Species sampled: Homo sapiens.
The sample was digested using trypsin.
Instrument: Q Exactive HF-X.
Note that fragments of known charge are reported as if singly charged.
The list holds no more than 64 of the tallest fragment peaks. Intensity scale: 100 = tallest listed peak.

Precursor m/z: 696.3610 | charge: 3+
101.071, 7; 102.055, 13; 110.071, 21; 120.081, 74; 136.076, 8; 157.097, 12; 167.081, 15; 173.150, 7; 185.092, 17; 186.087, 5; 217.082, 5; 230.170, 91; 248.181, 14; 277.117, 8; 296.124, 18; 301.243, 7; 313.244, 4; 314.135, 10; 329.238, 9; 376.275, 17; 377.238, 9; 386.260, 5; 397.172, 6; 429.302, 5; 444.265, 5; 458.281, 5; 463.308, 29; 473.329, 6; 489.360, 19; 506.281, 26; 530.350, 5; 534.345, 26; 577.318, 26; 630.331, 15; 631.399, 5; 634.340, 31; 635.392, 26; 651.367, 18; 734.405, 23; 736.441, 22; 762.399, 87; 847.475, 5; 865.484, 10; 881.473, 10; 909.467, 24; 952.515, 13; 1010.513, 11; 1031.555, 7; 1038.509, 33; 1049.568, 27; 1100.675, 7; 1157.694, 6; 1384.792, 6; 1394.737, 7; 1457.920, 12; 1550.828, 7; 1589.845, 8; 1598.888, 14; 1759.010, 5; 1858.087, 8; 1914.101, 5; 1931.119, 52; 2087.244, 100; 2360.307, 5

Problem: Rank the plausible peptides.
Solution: {"(tmt)-FEAGQFEPSETTAK(tmt)S": "very high, 99%"}

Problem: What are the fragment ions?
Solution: cleaved tag (230.17) | b5 (762.40) | imm F (120.08) | b7 (1038.51) | b4 (634.34) | y2 (463.31) | y8 (1049.57) | b3 (577.32) | y3 (534.35) | y4 (635.39) | b2 (506.28) | b6 (909.47) | a5 (734.41) | y5 (736.44) | int(EPS-H2O) (296.12) | int(PS) (185.09) | int(PS-H2O) (167.08) | imm E (102.06) | y7 (952.52) | int(PS-CO) (157.10) | a7 (1010.51) | a6 (881.47) | y6 (865.48) | int(EPS) (314.14) | b1 (377.24) | int(FE) (277.12) | y8-H2O (1031.56) | imm Q (101.07) | y6-H2O (847.48) | int(AK(tmt)) (429.30) | int(GQ) (186.09) | int(TTAK(tmt)) (631.40) | int(TAK(tmt)) (530.35) | int(SE) (217.08)